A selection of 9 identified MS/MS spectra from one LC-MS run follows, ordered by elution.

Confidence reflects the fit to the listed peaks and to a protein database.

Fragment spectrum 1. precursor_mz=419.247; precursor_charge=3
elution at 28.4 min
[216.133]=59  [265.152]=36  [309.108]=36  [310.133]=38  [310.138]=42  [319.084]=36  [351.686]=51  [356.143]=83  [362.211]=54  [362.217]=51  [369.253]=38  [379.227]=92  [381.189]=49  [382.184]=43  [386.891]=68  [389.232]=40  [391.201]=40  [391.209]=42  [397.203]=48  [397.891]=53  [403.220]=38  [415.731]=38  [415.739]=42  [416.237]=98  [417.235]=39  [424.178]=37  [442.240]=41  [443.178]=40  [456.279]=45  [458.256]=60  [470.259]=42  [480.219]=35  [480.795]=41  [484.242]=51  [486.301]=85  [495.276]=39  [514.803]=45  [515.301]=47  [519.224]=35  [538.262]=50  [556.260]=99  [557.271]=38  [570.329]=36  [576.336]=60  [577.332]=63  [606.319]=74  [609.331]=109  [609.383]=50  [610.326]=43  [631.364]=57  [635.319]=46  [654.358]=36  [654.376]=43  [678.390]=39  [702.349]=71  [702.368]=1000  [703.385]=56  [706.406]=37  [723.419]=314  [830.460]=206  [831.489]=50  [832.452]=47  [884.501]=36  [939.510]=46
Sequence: NIVVKPEEISK
Estimated probability: 90%
Monoisotopic mass: 1254.7184 Da
Source protein: Small ribosomal subunit protein eS4 (rps4e, A0ABY6HV52)
Taxon: Candidatus Lokiarchaeum
Stretches of unproven order: N1-I2, P6-K11
What each peak is: {"702.368": "y6", "830.460": "y7", "556.260": "int. PEEIS", "356.143": "int. PEE", "458.256": "y4-18", "216.133": "y2-18", "351.686": "y6^2", "484.242": "int. KPEE", "515.301": "y9^2+i", "514.803": "y9^2", "415.731": "y7^2"}

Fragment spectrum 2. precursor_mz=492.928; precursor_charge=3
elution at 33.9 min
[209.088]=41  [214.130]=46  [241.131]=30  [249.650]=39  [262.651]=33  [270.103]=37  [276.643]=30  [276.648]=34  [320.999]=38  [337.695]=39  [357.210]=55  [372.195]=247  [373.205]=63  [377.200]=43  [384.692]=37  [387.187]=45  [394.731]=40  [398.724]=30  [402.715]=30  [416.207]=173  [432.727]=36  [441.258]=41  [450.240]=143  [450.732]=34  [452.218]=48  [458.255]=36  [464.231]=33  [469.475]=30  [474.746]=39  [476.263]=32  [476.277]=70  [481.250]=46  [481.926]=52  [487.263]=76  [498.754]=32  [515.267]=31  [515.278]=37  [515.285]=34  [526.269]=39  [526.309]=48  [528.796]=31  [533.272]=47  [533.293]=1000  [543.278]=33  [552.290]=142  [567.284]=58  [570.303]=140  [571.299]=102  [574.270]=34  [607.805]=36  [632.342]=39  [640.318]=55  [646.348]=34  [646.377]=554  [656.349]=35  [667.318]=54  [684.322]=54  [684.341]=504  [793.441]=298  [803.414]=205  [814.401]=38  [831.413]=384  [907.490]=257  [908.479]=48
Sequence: TRNPTNFLGTEVK
Estimated probability: 99%
Monoisotopic mass: 1475.7732 Da
Source protein: 2-amino-3-ketobutyrate coenzyme A ligase (NEF87_000165, A0ABY6HKG1)
Taxon: Candidatus Lokiarchaeum
Stretches of unproven order: T1-N3, P4-T5, T10-K13
What each peak is: {"533.293": "y5", "646.377": "y6", "684.341": "b6", "831.413": "b7", "793.441": "y7", "907.490": "y8", "372.195": "b3", "803.414": "a7", "416.207": "b7^2", "552.290": "b5-18", "570.303": "b5", "487.263": "precursor-17^3", "476.277": "y4", "357.210": "y3-18", "667.318": "b6-17", "452.218": "b4-17", "387.187": "int. GTEV", "607.805": "b11-17^2", "458.255": "y4-18", "656.349": "a6", "276.648": "b5-18^2", "515.285": "y5-18", "543.278": "b10-17^2", "464.231": "b8-17^2", "241.131": "b2-17"}

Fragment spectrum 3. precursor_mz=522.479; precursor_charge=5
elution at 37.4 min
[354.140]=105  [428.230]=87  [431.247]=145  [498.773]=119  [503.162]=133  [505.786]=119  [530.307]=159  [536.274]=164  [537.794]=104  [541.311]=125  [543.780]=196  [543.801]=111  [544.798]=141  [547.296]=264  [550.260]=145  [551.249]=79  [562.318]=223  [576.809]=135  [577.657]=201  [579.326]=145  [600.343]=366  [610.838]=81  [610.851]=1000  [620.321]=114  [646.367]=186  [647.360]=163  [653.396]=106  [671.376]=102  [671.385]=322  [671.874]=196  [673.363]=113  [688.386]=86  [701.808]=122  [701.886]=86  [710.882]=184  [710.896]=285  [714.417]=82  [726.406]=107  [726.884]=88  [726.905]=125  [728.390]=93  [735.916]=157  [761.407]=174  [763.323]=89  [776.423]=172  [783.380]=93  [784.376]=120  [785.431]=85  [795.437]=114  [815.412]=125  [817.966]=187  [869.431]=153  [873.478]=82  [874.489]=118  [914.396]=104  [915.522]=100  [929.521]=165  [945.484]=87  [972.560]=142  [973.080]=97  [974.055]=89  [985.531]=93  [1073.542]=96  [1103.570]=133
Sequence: VDPSEHPVLLTEAPLNPRPNREK
Estimated probability: 90%
Monoisotopic mass: 2607.3769 Da
Source protein: Actin, cytoplasmic 2 (NEF87_003313, A0ABY6HUK8)
Taxon: Candidatus Lokiarchaeum
Stretches of unproven order: V1-H6, P7-V8, N16-K23
What each peak is: {"610.851": "y10^2", "562.318": "y9^2", "817.966": "y14^2", "646.367": "y11^2", "710.882": "y12^2", "761.407": "y13^2", "431.247": "y11^3", "972.560": "y17^2", "505.786": "y8^2", "874.489": "y15^2", "354.140": "int. SEH", "915.522": "y16-17^2", "701.886": "y12-18^2"}

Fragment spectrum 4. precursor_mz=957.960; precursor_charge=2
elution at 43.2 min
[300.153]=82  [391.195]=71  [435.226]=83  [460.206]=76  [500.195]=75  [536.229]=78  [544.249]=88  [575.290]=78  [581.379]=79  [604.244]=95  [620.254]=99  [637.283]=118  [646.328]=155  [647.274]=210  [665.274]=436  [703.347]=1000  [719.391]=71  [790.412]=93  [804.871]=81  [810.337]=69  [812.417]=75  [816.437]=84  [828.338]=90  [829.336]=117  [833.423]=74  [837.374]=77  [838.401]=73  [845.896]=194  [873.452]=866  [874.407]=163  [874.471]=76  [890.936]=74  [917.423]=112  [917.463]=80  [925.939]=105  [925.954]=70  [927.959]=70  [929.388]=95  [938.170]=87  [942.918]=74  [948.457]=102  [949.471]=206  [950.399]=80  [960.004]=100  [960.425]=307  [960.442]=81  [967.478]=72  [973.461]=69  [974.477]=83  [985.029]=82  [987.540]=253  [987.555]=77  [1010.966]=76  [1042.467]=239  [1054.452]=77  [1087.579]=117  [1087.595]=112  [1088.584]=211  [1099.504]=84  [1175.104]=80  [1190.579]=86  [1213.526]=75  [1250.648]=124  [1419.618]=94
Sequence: EYDTGVYTLGIGAGQQSR
Estimated probability: 90%
Monoisotopic mass: 1913.9119 Da
Source protein: Bifunctional purine biosynthesis protein PurH (NEF87_001437, A0ABY6HNS5)
Taxon: Candidatus Lokiarchaeum
Stretches of unproven order: E1-V6, G14-R18
What each peak is: {"703.347": "y7", "873.452": "y9", "665.274": "b6", "1042.467": "b9", "647.274": "b6-18", "646.328": "y6", "1250.648": "y12", "637.283": "a6", "1087.579": "y11", "929.388": "b8", "828.338": "b7", "816.437": "y8", "1099.504": "b10", "435.226": "int. YTLG", "575.290": "y5", "810.337": "b7-18"}

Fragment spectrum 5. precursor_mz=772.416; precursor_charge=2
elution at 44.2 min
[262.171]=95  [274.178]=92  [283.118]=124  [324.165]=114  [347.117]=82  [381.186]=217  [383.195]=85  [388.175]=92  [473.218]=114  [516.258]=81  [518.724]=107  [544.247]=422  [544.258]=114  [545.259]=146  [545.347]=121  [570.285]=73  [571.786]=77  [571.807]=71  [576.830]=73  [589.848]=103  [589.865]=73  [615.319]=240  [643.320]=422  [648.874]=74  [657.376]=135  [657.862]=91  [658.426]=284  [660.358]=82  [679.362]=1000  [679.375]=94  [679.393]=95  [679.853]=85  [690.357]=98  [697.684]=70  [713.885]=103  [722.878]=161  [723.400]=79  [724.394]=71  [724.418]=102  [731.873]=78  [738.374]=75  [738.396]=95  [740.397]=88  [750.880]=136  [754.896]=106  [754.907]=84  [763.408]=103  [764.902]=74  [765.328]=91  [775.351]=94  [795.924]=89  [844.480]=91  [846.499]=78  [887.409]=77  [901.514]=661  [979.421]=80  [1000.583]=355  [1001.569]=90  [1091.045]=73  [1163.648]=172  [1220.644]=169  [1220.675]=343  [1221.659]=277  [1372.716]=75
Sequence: VSHGYVGADIASLVR
Estimated probability: 99%
Monoisotopic mass: 1542.8154 Da
Source protein: VCP-like ATPase (NEF87_004010, A0ABY6HW16)
Taxon: Candidatus Lokiarchaeum
Stretches of unproven order: A8-D9, A11-R15
What each peak is: {"679.362": "y13^2", "901.514": "y9", "643.320": "b6", "544.247": "b5", "1000.583": "y10", "1220.675": "y12", "658.426": "y6", "381.186": "b4", "1163.648": "y11", "722.878": "y14^2", "545.347": "y5", "324.165": "b3", "713.885": "y14-18^2", "763.408": "precursor-18^2", "844.480": "y8", "516.258": "a5", "570.285": "b12-18^2"}

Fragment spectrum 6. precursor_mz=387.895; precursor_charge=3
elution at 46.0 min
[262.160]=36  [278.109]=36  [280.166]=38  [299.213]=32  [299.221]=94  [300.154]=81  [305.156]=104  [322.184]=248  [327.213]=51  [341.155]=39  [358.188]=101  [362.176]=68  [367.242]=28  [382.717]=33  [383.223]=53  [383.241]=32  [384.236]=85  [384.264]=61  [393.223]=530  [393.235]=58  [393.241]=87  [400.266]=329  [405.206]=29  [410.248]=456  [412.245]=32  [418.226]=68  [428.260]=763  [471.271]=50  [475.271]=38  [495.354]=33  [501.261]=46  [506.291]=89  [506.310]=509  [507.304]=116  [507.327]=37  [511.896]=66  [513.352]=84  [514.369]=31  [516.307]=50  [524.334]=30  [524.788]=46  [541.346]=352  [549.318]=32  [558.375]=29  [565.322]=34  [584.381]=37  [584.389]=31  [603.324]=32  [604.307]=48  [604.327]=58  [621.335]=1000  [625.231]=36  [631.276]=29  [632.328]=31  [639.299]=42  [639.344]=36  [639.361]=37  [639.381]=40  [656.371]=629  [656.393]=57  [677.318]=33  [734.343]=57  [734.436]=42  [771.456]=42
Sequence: RGITIDLAFR
Estimated probability: 99%
Monoisotopic mass: 1160.6666 Da
Source protein: Elongation factor 1-alpha (tuf, A0ABY6HQ50)
Taxon: Candidatus Lokiarchaeum
Stretches of unproven order: R1-I3, F9-R10
What each peak is: {"621.335": "y5", "428.260": "b4", "656.371": "b6", "393.223": "y3", "506.310": "y4", "410.248": "b4-18", "541.346": "b5", "400.266": "a4", "322.184": "y2", "305.156": "y2-17", "299.221": "a3", "513.352": "a5", "300.154": "int. DLA", "327.213": "b3", "604.307": "y5-17", "639.344": "b6-17", "603.324": "y5-18"}

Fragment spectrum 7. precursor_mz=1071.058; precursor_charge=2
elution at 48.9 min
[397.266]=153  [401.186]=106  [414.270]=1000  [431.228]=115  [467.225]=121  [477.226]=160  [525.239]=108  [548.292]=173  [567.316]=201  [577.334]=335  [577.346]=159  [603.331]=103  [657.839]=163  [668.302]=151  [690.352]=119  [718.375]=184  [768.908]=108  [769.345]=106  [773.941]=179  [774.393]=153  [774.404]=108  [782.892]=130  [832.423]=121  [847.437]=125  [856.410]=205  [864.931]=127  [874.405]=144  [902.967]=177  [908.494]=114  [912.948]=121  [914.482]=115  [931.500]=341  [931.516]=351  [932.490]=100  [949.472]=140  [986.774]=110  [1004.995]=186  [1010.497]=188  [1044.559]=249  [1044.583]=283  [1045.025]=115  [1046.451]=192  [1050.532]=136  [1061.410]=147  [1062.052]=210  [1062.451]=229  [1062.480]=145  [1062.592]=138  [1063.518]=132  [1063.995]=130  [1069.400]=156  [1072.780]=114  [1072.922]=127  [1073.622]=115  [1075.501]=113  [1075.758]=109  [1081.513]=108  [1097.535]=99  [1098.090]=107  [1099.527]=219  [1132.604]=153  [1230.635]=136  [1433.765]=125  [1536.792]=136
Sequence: RDLYGNIVLSGGSTMYPGLK
Estimated probability: 99%
Monoisotopic mass: 2140.0987 Da
Source protein: Actin, cytoplasmic 2 (NEF87_003313, A0ABY6HUK8)
Taxon: Candidatus Lokiarchaeum
Stretches of unproven order: R1-Y4, N6-I7, G11-M15, G18-K20
What each peak is: {"414.270": "y4", "931.500": "b8", "577.334": "y5", "1044.583": "b9", "1062.052": "precursor-18^2", "1010.497": "y10", "548.292": "b4", "657.839": "b13-18^2", "1536.792": "y15", "782.892": "b15^2", "832.423": "b7", "912.948": "b17^2", "431.228": "int. YPGL", "914.482": "b8-17", "768.908": "y15^2", "1097.535": "y11"}

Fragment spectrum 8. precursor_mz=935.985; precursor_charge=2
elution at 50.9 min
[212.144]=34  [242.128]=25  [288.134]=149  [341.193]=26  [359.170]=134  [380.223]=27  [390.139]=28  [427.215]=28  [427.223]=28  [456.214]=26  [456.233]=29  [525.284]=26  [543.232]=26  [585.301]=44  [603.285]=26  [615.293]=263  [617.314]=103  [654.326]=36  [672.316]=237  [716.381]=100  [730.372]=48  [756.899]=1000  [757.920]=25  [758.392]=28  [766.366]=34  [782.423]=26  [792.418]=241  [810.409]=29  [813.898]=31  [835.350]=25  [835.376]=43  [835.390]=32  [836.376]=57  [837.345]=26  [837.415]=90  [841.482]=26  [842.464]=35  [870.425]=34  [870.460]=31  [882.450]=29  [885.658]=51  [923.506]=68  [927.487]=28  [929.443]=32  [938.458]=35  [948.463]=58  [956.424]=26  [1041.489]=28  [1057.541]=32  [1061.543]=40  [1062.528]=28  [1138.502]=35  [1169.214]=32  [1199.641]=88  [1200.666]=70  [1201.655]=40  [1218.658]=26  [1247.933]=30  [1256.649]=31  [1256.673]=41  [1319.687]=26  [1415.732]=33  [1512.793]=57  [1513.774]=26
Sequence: MGVAPPTGVLLYGPPGC(cam)GK
Estimated probability: 99%
Monoisotopic mass: 1869.9481 Da
Source protein: VCP-like ATPase (NEF87_004010, A0ABY6HW16)
Taxon: Candidatus Lokiarchaeum
Stretches of unproven order: G2-V3, P6-T7, G8-V9, P14-K19
What each peak is: {"756.899": "y15^2", "615.293": "y6", "792.418": "y16^2", "672.316": "y7", "288.134": "b3", "359.170": "b4", "1199.641": "b12", "923.506": "b10", "948.463": "y9", "1512.793": "y15", "835.376": "y8", "1256.673": "b13", "1061.543": "y10", "654.326": "b7", "1415.732": "y14", "870.460": "y18^2", "810.409": "b9", "456.233": "b5", "782.423": "a9"}

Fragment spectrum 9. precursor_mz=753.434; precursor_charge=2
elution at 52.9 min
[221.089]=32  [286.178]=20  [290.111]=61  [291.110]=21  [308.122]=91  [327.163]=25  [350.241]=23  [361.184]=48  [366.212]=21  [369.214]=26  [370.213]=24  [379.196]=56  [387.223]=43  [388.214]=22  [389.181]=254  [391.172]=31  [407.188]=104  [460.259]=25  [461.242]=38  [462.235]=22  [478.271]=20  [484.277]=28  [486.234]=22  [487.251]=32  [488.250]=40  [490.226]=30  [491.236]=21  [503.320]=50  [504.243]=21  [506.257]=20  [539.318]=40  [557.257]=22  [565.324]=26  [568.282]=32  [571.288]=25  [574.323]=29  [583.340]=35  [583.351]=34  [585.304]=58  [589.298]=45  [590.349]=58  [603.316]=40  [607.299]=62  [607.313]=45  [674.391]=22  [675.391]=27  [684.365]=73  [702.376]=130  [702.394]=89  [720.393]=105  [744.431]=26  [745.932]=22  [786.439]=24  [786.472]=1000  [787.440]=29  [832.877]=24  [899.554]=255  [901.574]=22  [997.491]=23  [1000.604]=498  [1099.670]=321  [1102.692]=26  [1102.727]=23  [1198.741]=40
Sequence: GYSVVTIPVSSIVGK
Estimated probability: 99%
Monoisotopic mass: 1504.8501 Da
Source protein: Carboxypeptidase regulatory-like domain-containing protein (NEF87_005053, A0ABY6HZG1)
Taxon: Candidatus Lokiarchaeum
Stretches of unproven order: G1-Y2, P8-V9, S11-K15
What each peak is: {"786.472": "y8", "1000.604": "y10", "1099.670": "y11", "899.554": "y9", "389.181": "b4-18", "702.376": "b7-18", "720.393": "b7", "407.188": "b4", "308.122": "b3", "290.111": "b3-18", "590.349": "y6", "379.196": "a4", "503.320": "y5", "589.298": "b6-18", "607.313": "b6", "387.223": "int. SVVT", "488.250": "b5-18", "1198.741": "y12", "583.340": "int. PVSSIV", "221.089": "b2", "484.277": "int. PVSSI", "744.431": "precursor-18^2", "286.178": "y3-17", "506.257": "b5"}

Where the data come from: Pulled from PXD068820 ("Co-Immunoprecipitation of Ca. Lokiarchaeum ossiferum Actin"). The sample is from Candidatus Lokiarchaeum ossiferum. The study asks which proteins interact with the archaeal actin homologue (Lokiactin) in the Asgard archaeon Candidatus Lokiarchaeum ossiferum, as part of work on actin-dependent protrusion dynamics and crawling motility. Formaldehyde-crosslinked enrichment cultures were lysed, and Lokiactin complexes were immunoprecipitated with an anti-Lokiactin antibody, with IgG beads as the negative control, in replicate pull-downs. Sample conditions: material: formaldehyde-crosslinked cell lysate; treatment: anti-Lokiactin antibody pull-down; extract: immunoprecipitation, on-bead digest. The protein sample was treated with trypsin for digestion. Instrument = timsTOF HT.